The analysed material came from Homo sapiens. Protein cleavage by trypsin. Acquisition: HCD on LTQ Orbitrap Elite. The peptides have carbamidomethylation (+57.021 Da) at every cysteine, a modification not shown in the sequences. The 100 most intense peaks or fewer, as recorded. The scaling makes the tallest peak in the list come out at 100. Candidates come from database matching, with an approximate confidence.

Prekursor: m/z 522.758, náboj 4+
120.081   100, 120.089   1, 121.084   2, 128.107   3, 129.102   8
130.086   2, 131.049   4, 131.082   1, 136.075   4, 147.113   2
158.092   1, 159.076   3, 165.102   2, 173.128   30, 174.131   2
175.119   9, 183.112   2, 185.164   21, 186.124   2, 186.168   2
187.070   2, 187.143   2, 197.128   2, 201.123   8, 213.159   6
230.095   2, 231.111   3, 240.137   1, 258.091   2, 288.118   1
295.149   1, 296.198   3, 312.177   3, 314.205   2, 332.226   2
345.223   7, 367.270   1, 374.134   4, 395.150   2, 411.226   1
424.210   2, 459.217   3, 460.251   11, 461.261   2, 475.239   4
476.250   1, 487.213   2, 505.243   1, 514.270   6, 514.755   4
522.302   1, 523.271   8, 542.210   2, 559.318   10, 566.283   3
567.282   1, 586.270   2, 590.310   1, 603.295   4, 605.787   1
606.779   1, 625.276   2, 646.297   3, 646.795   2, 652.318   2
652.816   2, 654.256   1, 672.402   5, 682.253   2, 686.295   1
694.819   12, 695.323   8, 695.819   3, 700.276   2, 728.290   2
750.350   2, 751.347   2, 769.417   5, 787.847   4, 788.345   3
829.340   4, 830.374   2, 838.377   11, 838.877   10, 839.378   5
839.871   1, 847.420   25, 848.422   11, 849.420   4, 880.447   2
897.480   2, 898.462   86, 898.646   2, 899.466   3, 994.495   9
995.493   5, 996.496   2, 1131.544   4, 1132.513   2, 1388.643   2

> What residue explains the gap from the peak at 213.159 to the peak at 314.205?
Between the peaks lies a gap of 101.046, matching threonine (T), for which the residue mass is 101.048.

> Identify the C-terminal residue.
R, that is, arginine.

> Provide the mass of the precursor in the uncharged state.
2087.003 Da, found by subtracting 1.00728 from the m/z and multiplying the difference by 4.

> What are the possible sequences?
VLTVTGEPCHFPFQYHR
Confidence: 99%

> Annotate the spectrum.
175.12  y1
312.18  y2
475.24  y3
603.30  y4
847.42  y6
424.21  y6^2
994.50  y7
1131.54  y8
566.28  y8^2
646.30  y9^2
1388.64  y10
694.82  y10^2
787.85  y12^2
838.38  y13^2
213.16  b2
314.21  b3
158.09  y1-17
295.15  y2-17
586.27  y4-17
686.30  y10-17^2
750.35  y11-18^2
296.20  b3-18
185.16  a2
131.08  int TG-28
159.08  int TG
173.13  int TV-28
183.11  int TV-18
187.07  int GE
201.12  int TV
230.10  int PC-28
258.09  int PC
288.12  int TGE
395.15  int PCH
120.08  imm F
136.08  imm Y
121.08  imm F 13C
174.13  int TV-28 13C
186.17  a2 13C
646.80  y9^2 13C
695.32  y10^2 13C
695.82  y10^2 13C2
788.35  y12^2 13C
838.88  y13^2 13C
839.38  y13^2 13C2
848.42  y6 13C
849.42  y6 13C2
995.49  y7 13C
996.50  y7 13C2

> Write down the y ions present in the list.
y1, y2, y3, y4, y6, y7, y8, y9, y10, y12 and y13.